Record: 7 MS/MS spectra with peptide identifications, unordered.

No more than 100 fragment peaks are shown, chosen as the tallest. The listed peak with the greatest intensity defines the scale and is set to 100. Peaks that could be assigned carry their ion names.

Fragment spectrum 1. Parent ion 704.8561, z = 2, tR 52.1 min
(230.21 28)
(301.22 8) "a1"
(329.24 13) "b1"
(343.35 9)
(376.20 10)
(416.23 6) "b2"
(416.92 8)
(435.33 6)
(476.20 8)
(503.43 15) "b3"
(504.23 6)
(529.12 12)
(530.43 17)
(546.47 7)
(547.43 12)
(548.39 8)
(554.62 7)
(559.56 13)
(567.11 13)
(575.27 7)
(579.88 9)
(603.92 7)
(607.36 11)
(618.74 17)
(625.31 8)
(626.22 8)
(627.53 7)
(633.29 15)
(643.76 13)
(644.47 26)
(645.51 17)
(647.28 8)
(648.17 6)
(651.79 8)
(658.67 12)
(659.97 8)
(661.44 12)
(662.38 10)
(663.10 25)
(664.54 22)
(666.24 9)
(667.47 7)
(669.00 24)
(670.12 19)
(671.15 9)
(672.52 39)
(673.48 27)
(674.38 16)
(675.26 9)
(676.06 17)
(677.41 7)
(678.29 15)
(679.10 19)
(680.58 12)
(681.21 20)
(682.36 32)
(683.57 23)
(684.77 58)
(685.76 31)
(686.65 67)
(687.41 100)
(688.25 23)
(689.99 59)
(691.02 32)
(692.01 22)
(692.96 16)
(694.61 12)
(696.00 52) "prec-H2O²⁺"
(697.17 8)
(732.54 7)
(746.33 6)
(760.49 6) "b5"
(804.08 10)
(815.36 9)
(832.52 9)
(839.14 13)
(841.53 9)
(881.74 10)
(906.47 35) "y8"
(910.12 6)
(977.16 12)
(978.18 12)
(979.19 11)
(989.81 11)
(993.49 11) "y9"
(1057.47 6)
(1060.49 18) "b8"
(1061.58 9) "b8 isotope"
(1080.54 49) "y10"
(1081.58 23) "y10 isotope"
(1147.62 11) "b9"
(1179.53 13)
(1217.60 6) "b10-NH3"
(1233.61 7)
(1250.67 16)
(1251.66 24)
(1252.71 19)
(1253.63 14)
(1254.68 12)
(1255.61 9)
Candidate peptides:
* [TMT6plex]-VSSPC[Carbamidomethyl]TQASSR (0.90)
Calculated mass: 1407.6979 Da; Share of listed intensity explained: 16%; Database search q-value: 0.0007; Taxon: Homo sapiens; Order taken from the database: P4-C5, T6-A8, S10-R11

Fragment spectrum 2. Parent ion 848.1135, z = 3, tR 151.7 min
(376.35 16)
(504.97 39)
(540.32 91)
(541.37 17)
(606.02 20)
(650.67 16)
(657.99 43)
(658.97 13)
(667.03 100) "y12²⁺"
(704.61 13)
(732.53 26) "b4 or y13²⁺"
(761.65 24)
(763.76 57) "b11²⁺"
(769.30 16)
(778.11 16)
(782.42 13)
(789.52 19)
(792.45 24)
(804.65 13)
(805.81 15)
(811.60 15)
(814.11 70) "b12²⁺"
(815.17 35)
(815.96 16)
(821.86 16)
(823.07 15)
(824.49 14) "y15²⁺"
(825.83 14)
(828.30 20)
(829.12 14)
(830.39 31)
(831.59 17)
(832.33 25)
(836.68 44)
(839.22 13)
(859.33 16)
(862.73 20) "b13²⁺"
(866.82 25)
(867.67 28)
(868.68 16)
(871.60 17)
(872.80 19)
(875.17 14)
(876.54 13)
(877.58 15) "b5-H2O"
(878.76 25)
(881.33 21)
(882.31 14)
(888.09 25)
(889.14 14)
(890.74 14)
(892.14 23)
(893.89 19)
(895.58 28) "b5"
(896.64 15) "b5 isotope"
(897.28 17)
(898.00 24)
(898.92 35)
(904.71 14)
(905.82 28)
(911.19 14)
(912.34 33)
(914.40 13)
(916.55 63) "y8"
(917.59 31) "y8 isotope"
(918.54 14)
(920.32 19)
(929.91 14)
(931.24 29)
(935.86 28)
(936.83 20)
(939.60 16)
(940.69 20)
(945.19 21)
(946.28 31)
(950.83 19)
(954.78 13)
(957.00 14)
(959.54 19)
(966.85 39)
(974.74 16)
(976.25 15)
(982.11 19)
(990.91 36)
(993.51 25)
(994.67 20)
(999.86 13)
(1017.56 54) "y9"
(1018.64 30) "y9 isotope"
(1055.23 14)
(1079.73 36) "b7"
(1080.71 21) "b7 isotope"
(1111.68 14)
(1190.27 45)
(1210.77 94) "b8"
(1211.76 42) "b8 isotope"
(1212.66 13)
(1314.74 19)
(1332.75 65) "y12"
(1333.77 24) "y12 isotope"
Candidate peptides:
* [TMT6plex]-LLEFYLAMPFATPMEAELAR (0.90)
Calculated mass: 2541.3214 Da; Share of listed intensity explained: 32%; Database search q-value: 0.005; Taxon: Homo sapiens; Order taken from the database: L1-Y5, L6-A7, P9-A11, M14-R20

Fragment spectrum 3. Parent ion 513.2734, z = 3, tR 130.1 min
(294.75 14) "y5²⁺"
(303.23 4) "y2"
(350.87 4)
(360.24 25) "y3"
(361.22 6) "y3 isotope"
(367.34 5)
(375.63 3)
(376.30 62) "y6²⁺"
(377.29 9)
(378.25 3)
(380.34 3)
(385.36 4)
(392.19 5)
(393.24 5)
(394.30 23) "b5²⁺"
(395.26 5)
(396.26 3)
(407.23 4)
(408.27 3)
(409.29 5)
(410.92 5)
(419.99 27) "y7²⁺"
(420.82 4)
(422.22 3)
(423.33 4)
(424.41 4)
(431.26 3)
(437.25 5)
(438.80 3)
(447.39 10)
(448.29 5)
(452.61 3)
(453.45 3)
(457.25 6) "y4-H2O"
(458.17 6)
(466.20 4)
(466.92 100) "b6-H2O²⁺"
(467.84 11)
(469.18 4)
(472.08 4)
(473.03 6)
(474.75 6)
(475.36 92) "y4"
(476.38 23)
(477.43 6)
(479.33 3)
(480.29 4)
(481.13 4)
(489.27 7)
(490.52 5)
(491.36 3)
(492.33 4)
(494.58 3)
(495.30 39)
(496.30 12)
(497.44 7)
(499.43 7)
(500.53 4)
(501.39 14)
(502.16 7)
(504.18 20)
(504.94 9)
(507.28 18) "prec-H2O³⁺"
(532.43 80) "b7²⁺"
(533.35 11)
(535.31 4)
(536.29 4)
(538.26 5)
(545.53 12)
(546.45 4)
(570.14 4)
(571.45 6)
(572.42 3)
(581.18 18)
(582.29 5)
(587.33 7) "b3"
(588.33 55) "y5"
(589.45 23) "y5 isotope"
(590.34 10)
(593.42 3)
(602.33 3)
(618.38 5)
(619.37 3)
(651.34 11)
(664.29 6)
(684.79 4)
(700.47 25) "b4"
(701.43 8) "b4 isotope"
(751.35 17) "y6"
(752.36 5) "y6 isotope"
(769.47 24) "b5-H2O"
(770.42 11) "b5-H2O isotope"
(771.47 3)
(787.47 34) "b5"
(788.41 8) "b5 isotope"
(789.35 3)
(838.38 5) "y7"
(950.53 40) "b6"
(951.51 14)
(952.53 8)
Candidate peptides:
* [TMT6plex]-LEDLSYLDGQR (0.99)
Calculated mass: 1536.7987 Da; Share of listed intensity explained: 60%; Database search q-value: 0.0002; Taxon: Homo sapiens; Order taken from the database: L1-D3, Q10-R11

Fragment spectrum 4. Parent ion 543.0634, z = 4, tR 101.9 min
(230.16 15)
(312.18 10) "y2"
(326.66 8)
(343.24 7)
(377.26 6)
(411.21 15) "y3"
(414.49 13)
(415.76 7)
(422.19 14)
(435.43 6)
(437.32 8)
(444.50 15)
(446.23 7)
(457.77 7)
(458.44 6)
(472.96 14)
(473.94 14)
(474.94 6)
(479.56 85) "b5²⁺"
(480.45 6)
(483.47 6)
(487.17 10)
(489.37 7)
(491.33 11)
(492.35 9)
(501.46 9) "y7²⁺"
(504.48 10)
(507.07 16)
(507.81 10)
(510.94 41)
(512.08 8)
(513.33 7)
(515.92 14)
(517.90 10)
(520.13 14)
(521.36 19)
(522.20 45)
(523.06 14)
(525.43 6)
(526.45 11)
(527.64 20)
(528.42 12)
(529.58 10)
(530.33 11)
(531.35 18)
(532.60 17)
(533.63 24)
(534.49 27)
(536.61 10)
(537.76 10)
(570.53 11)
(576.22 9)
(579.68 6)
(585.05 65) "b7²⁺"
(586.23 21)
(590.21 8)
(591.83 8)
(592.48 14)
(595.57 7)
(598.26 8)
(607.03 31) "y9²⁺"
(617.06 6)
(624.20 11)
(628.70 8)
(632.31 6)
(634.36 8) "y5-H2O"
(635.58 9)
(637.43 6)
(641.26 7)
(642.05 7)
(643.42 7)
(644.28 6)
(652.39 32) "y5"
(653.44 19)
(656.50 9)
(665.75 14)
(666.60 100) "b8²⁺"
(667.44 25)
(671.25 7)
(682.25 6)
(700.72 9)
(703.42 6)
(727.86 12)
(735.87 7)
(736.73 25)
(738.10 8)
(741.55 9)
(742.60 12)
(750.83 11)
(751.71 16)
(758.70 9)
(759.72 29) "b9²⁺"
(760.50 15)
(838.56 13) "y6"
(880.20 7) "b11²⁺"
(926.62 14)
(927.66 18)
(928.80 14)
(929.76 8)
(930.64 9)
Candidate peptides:
* [TMT6plex]-AIAK[TMT6plex]DPNYWIQVHR (0.99)
Calculated mass: 2168.2260 Da; Share of listed intensity explained: 28%; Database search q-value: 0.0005; Taxon: Homo sapiens; Order taken from the database: A1-D5, P6-N7, I10-Q11, H13-R14

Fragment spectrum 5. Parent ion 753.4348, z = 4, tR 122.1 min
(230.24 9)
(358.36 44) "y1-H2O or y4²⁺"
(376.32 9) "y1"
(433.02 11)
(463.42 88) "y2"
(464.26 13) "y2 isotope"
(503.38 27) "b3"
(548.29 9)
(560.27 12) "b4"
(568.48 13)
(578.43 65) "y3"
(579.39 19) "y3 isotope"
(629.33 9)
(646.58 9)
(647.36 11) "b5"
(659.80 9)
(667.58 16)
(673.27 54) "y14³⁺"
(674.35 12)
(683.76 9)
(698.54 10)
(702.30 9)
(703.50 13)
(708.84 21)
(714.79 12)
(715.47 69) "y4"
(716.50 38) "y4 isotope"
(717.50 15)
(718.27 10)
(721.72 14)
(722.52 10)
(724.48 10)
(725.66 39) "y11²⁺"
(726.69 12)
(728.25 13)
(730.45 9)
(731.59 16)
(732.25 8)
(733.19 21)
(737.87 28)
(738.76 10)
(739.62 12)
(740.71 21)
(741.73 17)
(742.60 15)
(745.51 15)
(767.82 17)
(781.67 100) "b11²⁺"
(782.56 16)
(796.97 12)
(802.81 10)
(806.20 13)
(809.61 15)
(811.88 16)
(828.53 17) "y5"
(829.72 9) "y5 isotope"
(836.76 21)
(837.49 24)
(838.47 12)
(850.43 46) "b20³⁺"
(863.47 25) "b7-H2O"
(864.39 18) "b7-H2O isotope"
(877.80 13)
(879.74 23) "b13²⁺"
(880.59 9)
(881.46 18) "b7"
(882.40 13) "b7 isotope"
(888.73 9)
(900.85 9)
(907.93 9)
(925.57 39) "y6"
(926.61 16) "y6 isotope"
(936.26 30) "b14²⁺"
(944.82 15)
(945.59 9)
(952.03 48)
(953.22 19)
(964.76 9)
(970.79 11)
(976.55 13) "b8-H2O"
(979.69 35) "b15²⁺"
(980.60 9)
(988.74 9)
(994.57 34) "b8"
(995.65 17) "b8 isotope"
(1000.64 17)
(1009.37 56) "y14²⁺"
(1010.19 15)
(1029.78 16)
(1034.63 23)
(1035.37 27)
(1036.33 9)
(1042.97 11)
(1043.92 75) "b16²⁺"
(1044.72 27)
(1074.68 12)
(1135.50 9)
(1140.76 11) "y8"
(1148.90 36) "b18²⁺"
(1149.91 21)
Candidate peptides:
* [TMT6plex]-ASDGSFSLPLK[TMT6plex]PVISQPIHDSK[TMT6plex] (0.99)
Calculated mass: 3009.7108 Da; Share of listed intensity explained: 54%; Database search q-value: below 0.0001; Taxon: Homo sapiens; Order taken from the database: A1-D3, F6-S7, P9-K11, P12-V13

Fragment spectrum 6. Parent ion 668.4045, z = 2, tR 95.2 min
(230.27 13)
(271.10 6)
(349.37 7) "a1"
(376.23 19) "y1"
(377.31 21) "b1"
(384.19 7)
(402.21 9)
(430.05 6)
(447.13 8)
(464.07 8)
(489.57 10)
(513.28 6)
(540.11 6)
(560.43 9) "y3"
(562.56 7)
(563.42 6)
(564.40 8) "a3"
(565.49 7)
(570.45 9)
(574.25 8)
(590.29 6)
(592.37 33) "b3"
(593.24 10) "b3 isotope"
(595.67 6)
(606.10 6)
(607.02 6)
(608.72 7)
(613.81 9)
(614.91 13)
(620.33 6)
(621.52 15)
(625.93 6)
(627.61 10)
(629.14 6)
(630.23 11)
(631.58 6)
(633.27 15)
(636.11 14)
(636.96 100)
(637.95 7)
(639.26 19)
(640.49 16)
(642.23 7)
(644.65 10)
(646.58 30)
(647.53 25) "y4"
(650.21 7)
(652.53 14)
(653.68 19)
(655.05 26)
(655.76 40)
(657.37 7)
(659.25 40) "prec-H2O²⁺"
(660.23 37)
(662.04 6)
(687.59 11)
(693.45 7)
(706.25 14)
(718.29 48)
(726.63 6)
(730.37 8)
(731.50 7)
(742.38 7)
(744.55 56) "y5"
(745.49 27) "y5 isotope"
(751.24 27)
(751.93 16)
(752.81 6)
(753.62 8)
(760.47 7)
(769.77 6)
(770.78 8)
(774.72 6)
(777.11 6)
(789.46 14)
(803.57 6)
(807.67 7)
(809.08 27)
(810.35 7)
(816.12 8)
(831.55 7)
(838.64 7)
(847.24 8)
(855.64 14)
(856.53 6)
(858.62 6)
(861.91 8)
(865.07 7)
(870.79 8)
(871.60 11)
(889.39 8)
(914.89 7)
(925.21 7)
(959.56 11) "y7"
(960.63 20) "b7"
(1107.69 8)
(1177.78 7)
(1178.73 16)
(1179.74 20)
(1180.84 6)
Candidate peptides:
* [TMT6plex]-FSQPSALK[TMT6plex] (0.99)
Calculated mass: 1334.7964 Da; Share of listed intensity explained: 22%; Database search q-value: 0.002; Taxon: Homo sapiens; Order taken from the database: S2-Q3, A6-L7

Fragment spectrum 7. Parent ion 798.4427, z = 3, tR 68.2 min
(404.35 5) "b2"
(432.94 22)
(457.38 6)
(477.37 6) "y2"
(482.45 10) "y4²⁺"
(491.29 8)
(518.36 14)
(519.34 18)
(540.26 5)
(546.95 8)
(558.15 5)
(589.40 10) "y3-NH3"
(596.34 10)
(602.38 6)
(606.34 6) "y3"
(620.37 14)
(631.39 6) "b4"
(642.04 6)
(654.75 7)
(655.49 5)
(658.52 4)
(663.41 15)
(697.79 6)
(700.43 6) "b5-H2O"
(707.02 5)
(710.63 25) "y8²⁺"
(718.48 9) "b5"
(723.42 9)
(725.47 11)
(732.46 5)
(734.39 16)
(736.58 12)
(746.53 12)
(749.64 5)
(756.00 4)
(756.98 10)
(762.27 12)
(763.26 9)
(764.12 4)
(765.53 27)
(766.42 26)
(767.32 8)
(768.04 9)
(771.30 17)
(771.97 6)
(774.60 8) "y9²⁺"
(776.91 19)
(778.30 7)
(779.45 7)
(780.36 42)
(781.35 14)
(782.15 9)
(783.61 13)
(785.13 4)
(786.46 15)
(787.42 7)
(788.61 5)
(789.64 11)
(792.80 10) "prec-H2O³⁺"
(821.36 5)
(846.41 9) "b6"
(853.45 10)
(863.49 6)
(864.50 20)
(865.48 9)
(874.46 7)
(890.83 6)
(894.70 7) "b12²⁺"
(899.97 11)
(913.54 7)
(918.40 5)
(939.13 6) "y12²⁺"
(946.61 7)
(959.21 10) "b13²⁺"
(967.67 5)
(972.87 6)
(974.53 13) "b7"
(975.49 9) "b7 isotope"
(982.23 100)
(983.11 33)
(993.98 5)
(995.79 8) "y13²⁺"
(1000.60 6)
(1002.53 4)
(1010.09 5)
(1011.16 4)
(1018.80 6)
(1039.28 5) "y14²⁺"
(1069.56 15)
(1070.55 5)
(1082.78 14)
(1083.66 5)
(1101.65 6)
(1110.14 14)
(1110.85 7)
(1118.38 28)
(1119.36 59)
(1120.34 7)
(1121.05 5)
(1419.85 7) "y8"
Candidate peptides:
* [TMT6plex]-SSLNSQQPTEEK[TMT6plex]ETK[TMT6plex] (0.90)
Calculated mass: 2392.3054 Da; Share of listed intensity explained: 16%; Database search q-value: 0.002; Taxon: Homo sapiens; Order taken from the database: P8-E11, T14-K15

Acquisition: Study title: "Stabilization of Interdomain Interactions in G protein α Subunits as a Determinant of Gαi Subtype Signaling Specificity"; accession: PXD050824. The material is from Homo sapiens. Proximity-labeling proteomics compared the interaction partners of the closely related G protein subunits Gαi1 and Gαi2 to explain why Gαi1 engages targets such as PDZ-RhoGEF more strongly. Labeled proteins were digested on bead, multiplexed with TMT 11-plex and fractionated, so each run mixes all conditions. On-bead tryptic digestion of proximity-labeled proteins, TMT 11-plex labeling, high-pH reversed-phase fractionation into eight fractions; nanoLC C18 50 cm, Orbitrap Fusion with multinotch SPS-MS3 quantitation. Protease used: trypsin. Instrument: Orbitrap Fusion; fragmentation: CID. MS2 resolution: low (0.5 m/z tolerance).